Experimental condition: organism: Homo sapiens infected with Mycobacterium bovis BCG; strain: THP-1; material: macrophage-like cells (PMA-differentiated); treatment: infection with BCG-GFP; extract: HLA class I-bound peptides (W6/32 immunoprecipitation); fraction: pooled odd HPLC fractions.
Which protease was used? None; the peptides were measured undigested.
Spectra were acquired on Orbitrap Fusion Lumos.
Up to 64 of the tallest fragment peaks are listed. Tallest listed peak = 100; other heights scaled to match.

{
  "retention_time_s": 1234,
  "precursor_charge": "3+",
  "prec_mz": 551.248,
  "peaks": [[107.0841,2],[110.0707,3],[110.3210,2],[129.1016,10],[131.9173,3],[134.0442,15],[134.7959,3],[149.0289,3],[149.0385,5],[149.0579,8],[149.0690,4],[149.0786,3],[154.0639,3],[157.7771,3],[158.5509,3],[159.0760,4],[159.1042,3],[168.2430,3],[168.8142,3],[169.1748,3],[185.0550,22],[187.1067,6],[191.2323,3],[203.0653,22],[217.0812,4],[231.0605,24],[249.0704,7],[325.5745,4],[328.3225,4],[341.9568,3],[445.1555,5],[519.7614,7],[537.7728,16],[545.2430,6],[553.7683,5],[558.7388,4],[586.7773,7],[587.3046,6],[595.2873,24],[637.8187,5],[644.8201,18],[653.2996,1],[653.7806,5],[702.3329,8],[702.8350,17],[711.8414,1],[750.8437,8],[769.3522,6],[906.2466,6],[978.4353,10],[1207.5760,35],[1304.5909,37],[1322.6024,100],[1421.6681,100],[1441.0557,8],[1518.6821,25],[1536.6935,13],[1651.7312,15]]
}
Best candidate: DDVDTKKQKTDEDD
Assignment confidence: almost certain
Elemental formula: C65H106N18O32 | Bonds covered: 9 of 13 | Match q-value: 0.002 | Order not fixed by the main ion series: K7-D11
Marked peaks: y1 = 134.0442 | a2 = 203.0653 | internal DT = 217.0812 | b2 = 231.0605 | y2 = 249.0704 | b4 = 445.1555 | parent-H2O(3+) = 545.2430 | y9(2+) = 553.7683 | y10-H2O(2+) = 595.2873 | b11(2+) = 637.8187 | b12(2+) = 702.3329 | b13-H2O(2+) = 750.8437 | y8 = 978.4353 | y10 = 1207.5760 | y11-H2O = 1304.5909 | y11 = 1322.6024 | y12 = 1421.6681 | b13 = 1518.6821 | y13 = 1536.6935 | parent = 1651.7312